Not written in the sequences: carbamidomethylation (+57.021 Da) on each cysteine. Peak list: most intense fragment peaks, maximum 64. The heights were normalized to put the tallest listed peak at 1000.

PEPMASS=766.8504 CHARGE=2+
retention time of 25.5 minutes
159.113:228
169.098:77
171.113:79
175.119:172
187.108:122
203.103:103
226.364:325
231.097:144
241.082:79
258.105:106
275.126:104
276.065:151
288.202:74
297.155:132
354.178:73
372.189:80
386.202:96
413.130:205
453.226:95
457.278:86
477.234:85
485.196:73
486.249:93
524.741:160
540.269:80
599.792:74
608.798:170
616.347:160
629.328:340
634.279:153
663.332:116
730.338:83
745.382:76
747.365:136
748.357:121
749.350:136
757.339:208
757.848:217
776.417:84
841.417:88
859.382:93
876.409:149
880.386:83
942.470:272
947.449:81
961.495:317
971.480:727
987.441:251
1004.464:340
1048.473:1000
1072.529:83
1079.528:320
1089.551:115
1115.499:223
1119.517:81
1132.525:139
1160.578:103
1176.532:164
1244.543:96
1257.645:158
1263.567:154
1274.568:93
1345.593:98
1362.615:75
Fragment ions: y4 (477.234) | y6 +SV (663.332) | y7 +L (776.417) | y9 +GQ (961.495) | y10 +Q (1089.551) | y12 +PA (1257.645) | y12++ (629.328) | b2 +CD (276.065) | y10-NH3 (1072.529) | precursor-H2O++ (757.848)
Shortlist:
  CDPAQGQLSVDQSK (90%)
PTMs: only the fixed ones | Molecular formula: C61H101N19O25S | Error: -4.8 ppm | Share of listed intensity explained: 16% | Backbone bonds with an ion: 6 of 13 | Protein's organism: Homo sapiens | Measured neutral mass: 1531.686 Da

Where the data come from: Sample source (organism): Homo sapiens. The study tests whether a molecular glue-based PROTAC (CV2a), linking a 14-3-3/ERα stabilizer to a VHL ligand, stabilizes the 14-3-3/ERα complex in cells. MCF7 cells were treated with vehicle (DMSO) or 10 µM CV2a for 6 or 24 h, and endogenous 14-3-3 was immunoprecipitated and its interactors were profiled by label-free LC-MS/MS. The peptides result from digestion with trypsin. Instrument = Orbitrap Exploris 480; fragmentation = HCD.